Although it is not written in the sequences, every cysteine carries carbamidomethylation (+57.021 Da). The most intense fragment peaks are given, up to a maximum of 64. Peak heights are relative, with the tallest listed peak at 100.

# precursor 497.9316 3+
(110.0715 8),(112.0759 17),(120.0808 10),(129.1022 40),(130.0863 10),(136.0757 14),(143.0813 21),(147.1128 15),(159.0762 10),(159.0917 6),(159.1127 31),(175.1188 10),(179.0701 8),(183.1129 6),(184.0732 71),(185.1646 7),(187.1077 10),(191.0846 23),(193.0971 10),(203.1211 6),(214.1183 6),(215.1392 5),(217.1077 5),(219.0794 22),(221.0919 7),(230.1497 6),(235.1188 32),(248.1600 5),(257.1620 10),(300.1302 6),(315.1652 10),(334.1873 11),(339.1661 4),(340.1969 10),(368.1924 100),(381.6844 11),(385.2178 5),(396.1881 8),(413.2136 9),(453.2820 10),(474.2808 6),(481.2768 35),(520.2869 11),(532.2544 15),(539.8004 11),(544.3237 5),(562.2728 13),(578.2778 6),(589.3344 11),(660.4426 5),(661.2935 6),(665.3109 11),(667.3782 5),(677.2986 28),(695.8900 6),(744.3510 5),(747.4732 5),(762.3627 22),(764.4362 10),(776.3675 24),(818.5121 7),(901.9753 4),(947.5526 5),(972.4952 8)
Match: SVPHVPLPSSNETK
Confidence in the match: almost certain, 99%
Mods: none
Elemental formula: C65H106N18O22
Calculated monoisotopic mass: 1490.7729 Da
Precursor error: +0.0 ppm
Matched intensity: 23%
Backbone bonds with an ion: 7 of 13
Explained peaks:
110.0715	immonium H
129.1022	y1-H2O
130.0863	y1-NH3
147.1128	y1
159.1127	a2
187.1077	b2
230.1497	y2-H2O
248.1600	y2
381.6844	y7²⁺
520.2869	b5
578.2778	y5
665.3109	y6
744.3510	y7-H2O
762.3627	y7
972.4952	y9

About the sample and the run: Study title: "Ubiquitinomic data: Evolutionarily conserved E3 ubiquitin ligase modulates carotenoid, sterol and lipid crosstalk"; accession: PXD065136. The material is from Phaffia rhodozyma. Sample details: strain: CBS 6938; material: cells; time: 12 h culture; extract: K-ε-GG ubiquitin remnant peptide enrichment. Proteolysis was carried out with trypsin. Mass spectrometer Q Exactive HF-X, fragmentation HCD.